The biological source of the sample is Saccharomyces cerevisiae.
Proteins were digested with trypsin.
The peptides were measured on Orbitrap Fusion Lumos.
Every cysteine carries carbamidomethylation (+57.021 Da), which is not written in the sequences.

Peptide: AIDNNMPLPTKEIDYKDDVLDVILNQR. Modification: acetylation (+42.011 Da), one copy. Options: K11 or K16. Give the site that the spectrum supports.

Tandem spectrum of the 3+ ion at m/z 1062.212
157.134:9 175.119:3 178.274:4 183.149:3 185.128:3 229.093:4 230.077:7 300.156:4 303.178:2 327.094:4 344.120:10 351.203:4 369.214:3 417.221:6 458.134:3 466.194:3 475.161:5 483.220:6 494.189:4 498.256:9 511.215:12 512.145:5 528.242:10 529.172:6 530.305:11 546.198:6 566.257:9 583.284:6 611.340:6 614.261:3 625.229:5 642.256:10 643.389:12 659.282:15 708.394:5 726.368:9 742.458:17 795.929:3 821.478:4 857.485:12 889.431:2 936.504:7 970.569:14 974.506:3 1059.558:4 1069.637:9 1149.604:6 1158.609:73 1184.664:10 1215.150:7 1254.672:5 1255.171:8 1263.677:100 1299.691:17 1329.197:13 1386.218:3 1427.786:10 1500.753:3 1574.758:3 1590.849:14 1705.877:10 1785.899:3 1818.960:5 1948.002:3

site: K11 | peptide: AIDNNMPLPTK[Acetyl]EIDYKDDVLDVILNQR. A fit to y12+ at 1427.786, y13+ at 1590.849 and y14+ at 1705.877 is obtained with K11 and not with K16.

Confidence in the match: 0.90
Matched peaks: 157.134 [a2+]; 175.119 [y1+]; 185.128 [b2+]; 229.093 [int NN]; 230.077 [int DN]; 300.156 [b3+]; 303.178 [y2+]; 344.120 [int DNN]; 351.203 [int PTK[Acetyl]-H2O]; 369.214 [int PTK[Acetyl]]; 417.221 [y3+]; 475.161 [int DNNM]; 498.256 [int PTK[Acetyl]E]; 511.215 [b5-NH3+]; 528.242 [b5+]; 530.305 [y4+]; 611.340 [int PTK[Acetyl]EI]; 642.256 [b6-NH3+]; 643.389 [y5+]; 659.282 [b6+]; 708.394 [int PLPTK[Acetyl]E]; 726.368 [int PTK[Acetyl]EID]; 742.458 [y6+]; 795.929 [y13++]; 857.485 [y7+]; 970.569 [y8+]; 974.506 [y16++]; 1059.558 [y17++]; 1069.637 [y9+]; 1149.604 [y19-H2O++]; 1158.609 [y19++]; 1184.664 [y10+]; 1215.150 [y20++]; 1254.672 [y21-H2O++]; 1255.171 [y21-NH3++]; 1263.677 [y21++]; 1299.691 [y11+]; 1329.197 [y22++]; 1386.218 [y23++]; 1427.786 [y12+]; 1500.753 [y25++]; 1590.849 [y13+]; 1705.877 [y14+]; 1818.960 [y15+]; 1948.002 [y16+]